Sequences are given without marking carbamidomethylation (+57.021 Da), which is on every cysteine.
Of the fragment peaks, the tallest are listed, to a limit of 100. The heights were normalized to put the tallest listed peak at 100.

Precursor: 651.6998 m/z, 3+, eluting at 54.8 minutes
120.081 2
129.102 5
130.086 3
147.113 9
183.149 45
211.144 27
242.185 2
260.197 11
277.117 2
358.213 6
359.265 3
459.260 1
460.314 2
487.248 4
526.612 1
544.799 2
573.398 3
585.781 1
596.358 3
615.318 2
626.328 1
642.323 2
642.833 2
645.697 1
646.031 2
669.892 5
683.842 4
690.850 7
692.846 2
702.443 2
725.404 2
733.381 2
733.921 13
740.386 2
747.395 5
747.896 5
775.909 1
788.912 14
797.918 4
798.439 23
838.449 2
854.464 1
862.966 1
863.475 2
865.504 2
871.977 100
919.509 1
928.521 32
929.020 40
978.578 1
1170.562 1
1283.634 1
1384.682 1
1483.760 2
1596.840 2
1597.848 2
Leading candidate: PLFEQFGRIYELTVLK
Reliability: 0.99
PTMs: none
Error: +0.2 ppm
Intensity explained: 92%
Bonds covered: 14 of 15
Residues whose order the peaks leave open: G7-R8
Fragment assignments: 120.081 = imm(F), 129.102 = y1-H2O, 130.086 = y1-NH3, 147.113 = y1, 183.149 = a2, 211.144 = b2, 242.185 = y2-H2O, 260.197 = y2, 277.117 = FE internal, 358.213 = b3, 359.265 = y3, 460.314 = y4, 544.799 = b9^2, 573.398 = y5, 596.358 = y10^2, 615.318 = b5, 626.328 = b10^2, 645.697 = p-H2O^3, 646.031 = p-NH3^3, 669.892 = y11^2, 690.850 = b11^2, 702.443 = y6, 725.404 = y12-NH3^2, 733.921 = y12^2, 747.395 = b12^2, 747.896 = b12^2 isotope, 788.912 = b13-H2O^2, 797.918 = b13^2, 798.439 = y13^2, 838.449 = b14-H2O^2, 862.966 = y14-H2O^2, 863.475 = y14-H2O^2 isotope, 865.504 = y7, 871.977 = y14^2, 919.509 = y15-H2O^2, 928.521 = y15^2, 929.020 = y15^2 isotope, 978.578 = y8

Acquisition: The sample: run type: standard. Ions fragmented via HCD. Source: synthetic peptides.